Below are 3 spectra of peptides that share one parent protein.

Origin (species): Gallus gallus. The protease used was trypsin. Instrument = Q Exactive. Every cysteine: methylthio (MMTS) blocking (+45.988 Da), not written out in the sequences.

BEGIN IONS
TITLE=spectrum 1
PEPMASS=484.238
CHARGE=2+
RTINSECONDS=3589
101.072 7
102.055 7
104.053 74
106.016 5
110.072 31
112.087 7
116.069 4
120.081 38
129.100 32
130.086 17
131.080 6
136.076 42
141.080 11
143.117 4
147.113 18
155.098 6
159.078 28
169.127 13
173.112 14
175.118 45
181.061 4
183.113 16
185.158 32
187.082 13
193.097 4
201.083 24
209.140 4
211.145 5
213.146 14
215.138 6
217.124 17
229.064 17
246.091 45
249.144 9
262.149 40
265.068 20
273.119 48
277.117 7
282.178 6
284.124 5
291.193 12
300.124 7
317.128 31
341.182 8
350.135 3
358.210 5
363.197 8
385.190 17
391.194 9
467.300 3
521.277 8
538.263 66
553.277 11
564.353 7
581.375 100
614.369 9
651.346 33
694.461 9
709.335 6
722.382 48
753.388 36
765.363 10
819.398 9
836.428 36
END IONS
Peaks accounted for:
104.053 → immonium M
538.263 → y4
722.382 → y6
175.118 → y1
246.091 → b2
262.149 → y2
120.081 → immonium F
836.428 → y7
651.346 → y5
317.128 → b3
229.064 → b2-NH3
391.194 → y3
819.398 → y7-NH3
102.055 → immonium E
112.087 → immonium R-NH3
Interpretation: MNAIFESR
Estimated confidence: 99%

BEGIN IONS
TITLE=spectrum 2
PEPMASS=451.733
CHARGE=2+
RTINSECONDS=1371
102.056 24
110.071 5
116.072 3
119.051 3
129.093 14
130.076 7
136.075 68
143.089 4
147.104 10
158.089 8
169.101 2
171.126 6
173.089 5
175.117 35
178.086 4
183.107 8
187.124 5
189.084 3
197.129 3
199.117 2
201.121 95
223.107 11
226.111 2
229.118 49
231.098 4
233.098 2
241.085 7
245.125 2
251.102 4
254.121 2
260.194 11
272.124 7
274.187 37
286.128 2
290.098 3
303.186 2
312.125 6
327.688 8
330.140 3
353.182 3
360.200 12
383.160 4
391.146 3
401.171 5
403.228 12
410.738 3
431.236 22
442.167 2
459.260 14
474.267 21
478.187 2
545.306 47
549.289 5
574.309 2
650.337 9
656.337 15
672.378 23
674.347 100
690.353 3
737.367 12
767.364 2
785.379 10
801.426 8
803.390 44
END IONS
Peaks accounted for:
674.347 → y6
201.121 → a2
229.118 → b2
545.306 → y5
803.390 → y7
274.187 → y2
175.117 → y1
102.056 → immonium E
474.267 → y4
656.337 → y6-H2O
403.228 → y3
785.379 → y7-H2O
272.124 → int EAA
Interpretation: VEEAAEVR
Estimated confidence: 99%
Another precursor seems to contribute: VEQLAGQR [z=2] - y3 360.200, y4 431.236, y6 672.378, y7 801.426

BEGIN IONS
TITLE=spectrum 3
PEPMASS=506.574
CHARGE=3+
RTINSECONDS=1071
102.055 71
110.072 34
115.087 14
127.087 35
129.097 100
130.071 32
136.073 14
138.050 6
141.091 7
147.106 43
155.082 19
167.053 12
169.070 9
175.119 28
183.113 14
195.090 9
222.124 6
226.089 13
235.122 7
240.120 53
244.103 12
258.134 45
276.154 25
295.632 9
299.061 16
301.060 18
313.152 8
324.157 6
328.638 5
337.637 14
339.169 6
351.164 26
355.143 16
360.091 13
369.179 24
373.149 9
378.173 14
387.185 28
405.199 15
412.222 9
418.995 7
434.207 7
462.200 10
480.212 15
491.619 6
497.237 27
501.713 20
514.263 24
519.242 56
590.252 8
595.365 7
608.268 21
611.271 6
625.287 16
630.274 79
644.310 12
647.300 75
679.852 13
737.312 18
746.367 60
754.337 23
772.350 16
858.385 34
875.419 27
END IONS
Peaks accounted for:
630.274 → y5-NH3
647.300 → y5
102.055 → a1
746.367 → y6
519.242 → y4
858.385 → y7-NH3
387.185 → b3
497.237 → b4-H2O
875.419 → y7
276.154 → y2
514.263 → int KEQQ
369.179 → b3-H2O
754.337 → b6-H2O
625.287 → b5-H2O
772.350 → b6
405.199 → y3
313.152 → b5-H2O^2
324.157 → y5^2
Interpretation: EKEQQEVQNEEK
Estimated confidence: 99%

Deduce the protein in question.
Pinin (PNN, E1C2F2).

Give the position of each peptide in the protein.
MNAIFESR (263-270), EKEQQEVQNEEK (292-303), VEEAAEVR (368-375).

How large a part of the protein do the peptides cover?
28 of 691 residues; coverage 4%.